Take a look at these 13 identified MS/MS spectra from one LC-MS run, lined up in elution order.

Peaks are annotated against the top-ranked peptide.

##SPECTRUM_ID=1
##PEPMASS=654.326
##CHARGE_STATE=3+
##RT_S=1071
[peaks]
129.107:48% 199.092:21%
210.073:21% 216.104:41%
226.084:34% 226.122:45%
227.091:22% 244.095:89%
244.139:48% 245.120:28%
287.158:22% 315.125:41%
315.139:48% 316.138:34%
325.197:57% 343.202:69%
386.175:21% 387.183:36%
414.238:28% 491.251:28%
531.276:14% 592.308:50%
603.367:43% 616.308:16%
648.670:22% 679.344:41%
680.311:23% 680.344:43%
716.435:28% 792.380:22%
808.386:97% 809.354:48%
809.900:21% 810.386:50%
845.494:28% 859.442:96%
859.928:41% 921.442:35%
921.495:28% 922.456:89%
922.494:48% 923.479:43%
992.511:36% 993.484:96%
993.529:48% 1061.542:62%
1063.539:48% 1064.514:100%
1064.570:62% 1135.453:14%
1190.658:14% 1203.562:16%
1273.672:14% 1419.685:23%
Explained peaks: 603.367 (y5), 716.435 (y6 +L), 845.494 (y7 +E), 1061.542 (y9 +SE), 531.276 (y9++), 1419.685 (y12 +DNE), 809.900 (y14++ +AQ), 859.442 (y15++ +V), 923.479 (y16++ +K), 244.139 (b2 +DK), 343.202 (b3 +V), 414.238 (b4 +A), 386.175 (b7++ +QDN), 226.122 (b2-H2O), 325.197 (b3-H2O), 648.670 (precursor-NH3+++)
Candidate sequences:
* DKVAQDNESEELKQTAR [firm, 99%]
Likely co-fragmented peptide: NEAALESTTDAGK [z=2] - 244.095 (b2), 491.251 (y5), 592.308 (y6), 808.386 (y8), 992.511 (y10), 1063.539 (y11)

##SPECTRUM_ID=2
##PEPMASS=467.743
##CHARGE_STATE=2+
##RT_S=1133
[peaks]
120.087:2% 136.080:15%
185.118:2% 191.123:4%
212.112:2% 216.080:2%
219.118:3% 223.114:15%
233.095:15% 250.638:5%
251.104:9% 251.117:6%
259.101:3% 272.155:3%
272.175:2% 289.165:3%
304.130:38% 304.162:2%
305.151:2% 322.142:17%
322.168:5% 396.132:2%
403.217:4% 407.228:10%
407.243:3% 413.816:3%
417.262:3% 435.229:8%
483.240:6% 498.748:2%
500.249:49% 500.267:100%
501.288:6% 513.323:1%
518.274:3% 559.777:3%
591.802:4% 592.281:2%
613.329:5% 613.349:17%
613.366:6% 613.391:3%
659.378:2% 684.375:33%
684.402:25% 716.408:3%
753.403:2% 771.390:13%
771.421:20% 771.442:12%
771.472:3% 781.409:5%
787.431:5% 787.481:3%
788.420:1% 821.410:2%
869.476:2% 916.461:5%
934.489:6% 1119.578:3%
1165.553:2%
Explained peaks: 289.165 (y3 +GGR), 403.217 (y4 +N), 500.249 (y5 +P), 250.638 (y5++), 613.349 (y6 +L), 684.375 (y7 +A), 771.421 (y8 +S), 251.104 (b2 +YS), 322.142 (b3 +A), 435.229 (b4 +L), 483.240 (y5-NH3), 753.403 (y8-H2O), 233.095 (b2-H2O), 304.130 (b3-H2O), 136.080 (a1), 223.114 (a2), 407.228 (a4), 934.489 (precursor)
Candidate sequences:
* YSALPNGGR [firm, 99%]

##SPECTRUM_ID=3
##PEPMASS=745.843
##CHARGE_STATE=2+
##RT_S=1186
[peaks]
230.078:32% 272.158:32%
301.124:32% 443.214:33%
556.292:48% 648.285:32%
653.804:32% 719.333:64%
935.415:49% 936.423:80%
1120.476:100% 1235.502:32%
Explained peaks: 648.285 (y6), 719.333 (y7 +A), 935.415 (y9 +TD), 1120.476 (y12 +GGA), 1235.502 (y13 +D), 653.804 (y14++ +A), 556.292 (b7), 230.078 (DGG internal)
Candidate sequences:
* LAADGGATDADVDSGR [good, 90%]

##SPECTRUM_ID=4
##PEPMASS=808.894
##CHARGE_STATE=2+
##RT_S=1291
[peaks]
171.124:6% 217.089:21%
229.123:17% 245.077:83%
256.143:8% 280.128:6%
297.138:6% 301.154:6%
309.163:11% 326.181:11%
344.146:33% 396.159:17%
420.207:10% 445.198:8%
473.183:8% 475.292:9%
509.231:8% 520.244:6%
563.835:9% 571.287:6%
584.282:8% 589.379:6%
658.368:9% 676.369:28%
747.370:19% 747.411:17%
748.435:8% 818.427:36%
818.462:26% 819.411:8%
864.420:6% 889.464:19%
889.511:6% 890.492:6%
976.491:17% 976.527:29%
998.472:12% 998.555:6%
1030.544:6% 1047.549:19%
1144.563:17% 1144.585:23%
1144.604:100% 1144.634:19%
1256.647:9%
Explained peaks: 475.292 (y5), 676.369 (y7 +SN), 747.411 (y8 +A), 818.427 (y9 +A), 889.464 (y10 +A), 976.491 (y11 +S), 1047.549 (y12 +A), 1144.604 (y13 +P), 245.077 (b2 +DE), 344.146 (b3 +V), 473.183 (b4 +E), 658.368 (y7-H2O), 1030.544 (y12-NH3), 1256.647 (y14-NH3), 217.089 (a2), 445.198 (a4), 229.123 (EV internal), 301.154 (ASAA internal)
Candidate sequences:
* DEVEPASAAASNGTAVK [firm, 99%]

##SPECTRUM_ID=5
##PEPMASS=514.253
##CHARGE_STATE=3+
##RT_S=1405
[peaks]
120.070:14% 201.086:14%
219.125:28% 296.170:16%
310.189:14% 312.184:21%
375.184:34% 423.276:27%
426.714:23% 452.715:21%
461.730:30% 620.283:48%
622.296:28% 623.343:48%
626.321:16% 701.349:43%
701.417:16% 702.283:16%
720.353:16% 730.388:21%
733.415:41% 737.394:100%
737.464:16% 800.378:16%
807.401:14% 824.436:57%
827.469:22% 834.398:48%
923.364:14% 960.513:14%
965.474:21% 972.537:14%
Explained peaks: 423.276 (y3 +YLK), 623.343 (y5 +AE), 312.184 (y5++), 737.394 (y6 +N), 824.436 (y7 +S), 375.184 (b3 +M[Oxidation]VQ), 620.283 (b6 +STG), 720.353 (y6-NH3), 807.401 (y7-NH3), 452.715 (y8-NH3++), 960.513 (y9-H2O), 219.125 (a2)
Candidate sequences:
* M[Oxidation]VQSTGPSNAEYLK [good, 90%]

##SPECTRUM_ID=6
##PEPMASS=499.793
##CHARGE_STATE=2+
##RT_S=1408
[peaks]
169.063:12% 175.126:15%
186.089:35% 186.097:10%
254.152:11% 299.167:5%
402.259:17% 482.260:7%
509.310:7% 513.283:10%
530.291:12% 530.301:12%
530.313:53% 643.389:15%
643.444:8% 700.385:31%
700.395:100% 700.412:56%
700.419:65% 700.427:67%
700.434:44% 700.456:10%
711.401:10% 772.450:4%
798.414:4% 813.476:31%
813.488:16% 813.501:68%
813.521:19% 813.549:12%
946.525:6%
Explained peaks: 402.259 (y3 +QVR), 530.301 (y4 +Q), 643.389 (y5 +I), 700.412 (y6 +G), 813.488 (y7 +I), 186.089 (b2 +GQ), 299.167 (b3 +I), 513.283 (y4-NH3), 169.063 (b2-NH3)
Candidate sequences:
* GQIGIQQVR [firm, 99%]

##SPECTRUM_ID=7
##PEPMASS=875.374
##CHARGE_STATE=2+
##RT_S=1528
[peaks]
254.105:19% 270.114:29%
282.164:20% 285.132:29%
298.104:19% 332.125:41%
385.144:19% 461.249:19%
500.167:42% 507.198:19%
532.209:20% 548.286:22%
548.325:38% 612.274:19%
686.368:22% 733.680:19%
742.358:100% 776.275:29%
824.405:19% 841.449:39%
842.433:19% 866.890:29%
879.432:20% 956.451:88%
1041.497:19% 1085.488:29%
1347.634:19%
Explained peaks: 461.249 (y4), 548.286 (y5 +S), 742.358 (y7 +GH), 841.449 (y8 +V), 956.451 (y9 +D), 1085.488 (y10 +E), 1347.634 (y12 +DF), 824.405 (y8-NH3), 270.114 (b3-H2O), 385.144 (b4-H2O), 500.167 (b5-H2O), 776.275 (b7-H2O), 866.890 (precursor-NH3++)
Candidate sequences:
* DATDDFEDVGHSNTAR [good, 90%]

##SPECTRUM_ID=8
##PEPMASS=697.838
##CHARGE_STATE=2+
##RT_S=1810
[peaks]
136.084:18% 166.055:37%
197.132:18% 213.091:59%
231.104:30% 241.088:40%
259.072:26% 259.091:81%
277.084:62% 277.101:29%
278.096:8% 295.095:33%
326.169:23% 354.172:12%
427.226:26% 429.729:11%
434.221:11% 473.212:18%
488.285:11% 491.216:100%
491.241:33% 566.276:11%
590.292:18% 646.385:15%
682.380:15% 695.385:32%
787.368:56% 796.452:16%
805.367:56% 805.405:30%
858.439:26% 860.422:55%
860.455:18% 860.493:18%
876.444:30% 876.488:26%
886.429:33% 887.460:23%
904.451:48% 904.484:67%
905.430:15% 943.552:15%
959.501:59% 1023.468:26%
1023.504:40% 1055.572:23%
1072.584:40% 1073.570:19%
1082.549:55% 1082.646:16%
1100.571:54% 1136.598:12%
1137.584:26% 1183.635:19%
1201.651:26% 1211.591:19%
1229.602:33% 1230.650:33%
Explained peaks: 166.055 (y1 +M[Oxidation]), 295.095 (y2 +E), 491.216 (y4 +PV), 590.292 (y5 +V), 860.422 (y7 +NR), 1023.504 (y8 +Y), 1136.598 (y9 +L), 259.091 (b2 +EE), 805.367 (b6), 904.451 (b7 +V), 1100.571 (b9 +PV), 1229.602 (b10 +E), 277.084 (y2-H2O), 473.212 (y4-H2O), 682.380 (y6-CH4SO), 959.501 (y8-CH4SO), 241.088 (b2-H2O), 354.172 (b3-H2O), 787.368 (b6-H2O), 886.429 (b7-H2O), 887.460 (b7-NH3), 1082.549 (b9-H2O), 1211.591 (b10-H2O), 231.104 (a2), 876.444 (a7), 1072.584 (a9), 197.132 (VP internal), 326.169 (PVE internal), 1073.570 (a9 M+1)
Candidate sequences:
* EELYNRVPVEM[Oxidation] [firm, 99%]

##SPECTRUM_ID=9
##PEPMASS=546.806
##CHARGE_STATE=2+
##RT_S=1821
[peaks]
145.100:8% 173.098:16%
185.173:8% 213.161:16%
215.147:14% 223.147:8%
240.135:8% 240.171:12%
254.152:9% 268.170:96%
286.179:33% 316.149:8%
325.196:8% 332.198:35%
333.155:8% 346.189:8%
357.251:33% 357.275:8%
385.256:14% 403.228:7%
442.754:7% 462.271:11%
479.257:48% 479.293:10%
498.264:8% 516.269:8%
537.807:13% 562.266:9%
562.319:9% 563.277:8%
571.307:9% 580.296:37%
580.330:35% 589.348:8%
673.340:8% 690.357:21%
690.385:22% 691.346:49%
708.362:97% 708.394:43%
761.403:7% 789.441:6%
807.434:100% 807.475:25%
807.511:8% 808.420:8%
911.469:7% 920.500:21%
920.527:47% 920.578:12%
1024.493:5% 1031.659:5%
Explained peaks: 332.198 (y3 +GQK), 479.257 (y4 +F), 580.296 (y5 +T), 708.362 (y6 +Q), 807.434 (y7 +V), 920.527 (y8 +L), 173.098 (b2 +AT), 286.179 (b3 +L), 385.256 (b4 +V), 761.403 (b7 +QTF), 562.319 (y5-H2O), 563.277 (y5-NH3), 690.357 (y6-H2O), 691.346 (y6-NH3), 789.441 (y7-H2O), 268.170 (b3-H2O), 145.100 (a2), 357.251 (a4), 537.807 (precursor-H2O++), 213.161 (LV internal), 333.155 (FGQ internal)
Candidate sequences:
* ATLVQTFGQK [firm, 99%]

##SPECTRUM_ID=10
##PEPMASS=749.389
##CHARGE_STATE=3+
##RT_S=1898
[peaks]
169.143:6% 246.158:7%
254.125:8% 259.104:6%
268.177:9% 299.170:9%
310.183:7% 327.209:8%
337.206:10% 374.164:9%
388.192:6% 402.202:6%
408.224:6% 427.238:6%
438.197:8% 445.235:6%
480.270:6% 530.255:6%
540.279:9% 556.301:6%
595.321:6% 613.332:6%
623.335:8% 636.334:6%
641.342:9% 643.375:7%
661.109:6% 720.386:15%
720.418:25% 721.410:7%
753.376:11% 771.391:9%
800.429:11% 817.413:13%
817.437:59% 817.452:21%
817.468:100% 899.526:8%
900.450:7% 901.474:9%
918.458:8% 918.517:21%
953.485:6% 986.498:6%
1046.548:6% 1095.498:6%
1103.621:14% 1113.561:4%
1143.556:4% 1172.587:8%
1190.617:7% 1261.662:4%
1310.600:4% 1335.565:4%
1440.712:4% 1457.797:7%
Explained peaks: 623.335 (y5), 720.418 (y6 +P), 817.452 (y7 +P), 918.517 (y8 +T), 1046.548 (y9 +Q), 1103.621 (y10 +G), 1190.617 (y11 +S), 1261.662 (y12 +A), 1457.797 (y14 +PV), 374.164 (b5), 530.255 (b7 +GV), 1143.556 (b14), 800.429 (y7-NH3), 901.474 (y8-NH3), 1172.587 (y11-H2O), 1440.712 (y14-NH3), 720.386 (y14-H2O++), 771.391 (b10-H2O), 1310.600 (b16-H2O), 540.279 (PVASGQ internal), 721.410 (y6 M+1)
Candidate sequences:
* AASSGGVTSAPVASGQTPPSYVVR [good, 90%]

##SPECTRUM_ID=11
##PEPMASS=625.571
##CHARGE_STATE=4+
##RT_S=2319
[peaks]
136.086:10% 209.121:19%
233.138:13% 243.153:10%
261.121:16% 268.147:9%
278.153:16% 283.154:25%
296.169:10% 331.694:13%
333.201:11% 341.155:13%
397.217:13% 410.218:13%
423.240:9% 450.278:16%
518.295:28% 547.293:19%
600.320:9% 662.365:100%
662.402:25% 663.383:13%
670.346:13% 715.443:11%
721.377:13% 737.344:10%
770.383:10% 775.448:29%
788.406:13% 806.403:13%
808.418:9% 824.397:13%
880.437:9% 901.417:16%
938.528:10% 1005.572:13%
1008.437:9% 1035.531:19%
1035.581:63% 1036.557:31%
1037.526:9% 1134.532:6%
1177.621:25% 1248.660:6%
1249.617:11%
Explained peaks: 450.278 (y3 +FKR), 283.154 (y4++ +D), 662.365 (y5 +P), 331.694 (y5++), 775.448 (y6 +I), 938.528 (y7 +Y), 1035.581 (y8 +P), 518.295 (y8++), 1177.621 (y10 +AA), 1248.660 (y11 +A), 1036.557 (y20++), 824.397 (b9), 547.293 (y4-H2O), 880.437 (y17-NH3++), 410.218 (b5-H2O), 806.403 (b9-H2O), 261.121 (PY internal)
Candidate sequences:
* ASTPAPPTTPGDASAAAPYIPDFKR [good, 90%]

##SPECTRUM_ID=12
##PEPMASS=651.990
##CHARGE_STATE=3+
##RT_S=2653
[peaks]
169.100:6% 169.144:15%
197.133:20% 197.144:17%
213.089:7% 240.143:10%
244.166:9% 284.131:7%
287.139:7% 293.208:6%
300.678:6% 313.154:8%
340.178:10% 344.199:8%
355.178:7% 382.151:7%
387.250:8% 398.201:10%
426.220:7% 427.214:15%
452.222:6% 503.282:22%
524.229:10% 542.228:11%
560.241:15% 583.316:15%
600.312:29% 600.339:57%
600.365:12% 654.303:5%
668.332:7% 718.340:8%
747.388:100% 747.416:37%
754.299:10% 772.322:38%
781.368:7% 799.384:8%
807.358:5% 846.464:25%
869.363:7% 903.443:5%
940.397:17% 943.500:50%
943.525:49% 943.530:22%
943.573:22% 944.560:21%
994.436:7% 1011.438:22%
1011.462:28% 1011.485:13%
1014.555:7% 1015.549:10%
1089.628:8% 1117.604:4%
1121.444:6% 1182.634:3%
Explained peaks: 503.282 (y4), 600.312 (y5 +P), 300.678 (y5++), 747.388 (y6 +F), 846.464 (y7 +V), 943.525 (y8 +P), 1014.555 (y9 +A), 1182.634 (y11 +PA), 287.139 (b4), 560.241 (b7 +ASD), 772.322 (b9 +PD), 869.363 (b10 +P), 940.397 (b11 +A), 1011.438 (b12 +A), 583.316 (y5-NH3), 542.228 (b7-H2O), 754.299 (b9-H2O), 169.100 (PA internal), 197.133 (PV internal), 213.089 (DP internal), 344.199 (PVF internal), 355.178 (PAW internal), 426.220 (PAWA internal), 452.222 (PDPAA internal)
Candidate sequences:
* AGSAASDPDPAAPVFPAWAR [firm, 99%]

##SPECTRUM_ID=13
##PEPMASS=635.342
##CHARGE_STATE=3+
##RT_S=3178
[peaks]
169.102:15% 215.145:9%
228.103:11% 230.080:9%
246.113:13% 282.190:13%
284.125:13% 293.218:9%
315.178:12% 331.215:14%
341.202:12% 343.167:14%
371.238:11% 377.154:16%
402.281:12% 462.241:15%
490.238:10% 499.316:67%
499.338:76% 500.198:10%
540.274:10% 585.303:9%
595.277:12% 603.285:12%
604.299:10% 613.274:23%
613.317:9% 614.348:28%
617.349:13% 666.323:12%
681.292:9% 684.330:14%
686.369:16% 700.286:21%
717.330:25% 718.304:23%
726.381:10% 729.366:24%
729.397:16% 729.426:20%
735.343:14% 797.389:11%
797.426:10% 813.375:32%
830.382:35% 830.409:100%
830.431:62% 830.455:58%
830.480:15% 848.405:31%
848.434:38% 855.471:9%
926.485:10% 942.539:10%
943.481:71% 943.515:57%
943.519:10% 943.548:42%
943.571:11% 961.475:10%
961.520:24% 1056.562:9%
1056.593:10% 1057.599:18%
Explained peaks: 402.281 (y4), 499.316 (y5 +P), 614.348 (y6 +D), 729.366 (y7 +D), 830.431 (y8 +T), 943.515 (y9 +I), 1056.593 (y10 +I), 246.113 (b3 +SGT), 735.343 (b7), 848.405 (b8 +I), 961.520 (b9 +I), 813.375 (y8-NH3), 926.485 (y9-NH3), 228.103 (b3-H2O), 603.285 (b6-H2O), 717.330 (b7-H2O), 718.304 (b7-NH3), 830.409 (b8-H2O), 943.481 (b9-H2O), 1056.562 (b10-H2O), 1057.599 (b10-NH3), 169.102 (PA internal), 215.145 (TL internal), 230.080 (DN internal), 284.125 (DPA internal), 343.167 (DNI internal), 377.154 (FDN internal), 490.238 (LFDN internal)
Candidate sequences:
* SGTLFDNIIITDDPALAK [firm, 99%]

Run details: The study covers Arabidopsis thaliana and Zea mays. The study compares the proteomes of ER and Golgi membranes isolated by flotation centrifugation from etiolated maize coleoptiles and young Arabidopsis leaves, focusing on cell wall synthesis enzymes. Maize Golgi membranes were further separated by free-flow electrophoresis into fractions to examine how the proteins are distributed across them. The sample was digested using trypsin. Instrument: TripleTOF 5600.